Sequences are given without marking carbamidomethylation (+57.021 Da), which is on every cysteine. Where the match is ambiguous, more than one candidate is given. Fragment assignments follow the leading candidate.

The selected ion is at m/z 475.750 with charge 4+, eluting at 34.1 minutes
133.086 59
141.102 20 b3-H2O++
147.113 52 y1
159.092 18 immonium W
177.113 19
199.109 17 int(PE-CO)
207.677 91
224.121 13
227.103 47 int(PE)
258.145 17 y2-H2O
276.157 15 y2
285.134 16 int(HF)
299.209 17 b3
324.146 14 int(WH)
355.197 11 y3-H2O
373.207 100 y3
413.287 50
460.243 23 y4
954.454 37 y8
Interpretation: KIGPQVWHFAEFSPEK, 0.90
Modifications: none; Calculated mass: 1898.9679 Da; Intensity explained: 64%; Cleavages seen: 6 of 15; Protein match: Venom protein (A0A646QDU8); Position in protein: 159-174; Measured neutral mass: 1898.971 Da

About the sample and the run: Sample: Hemiscolopendra marginata. Sample conditions: material: whole venom; treatment: spiked with E. coli protein standards. Peptides were generated by digestion with trypsin. Instrument for these spectra: Q Exactive.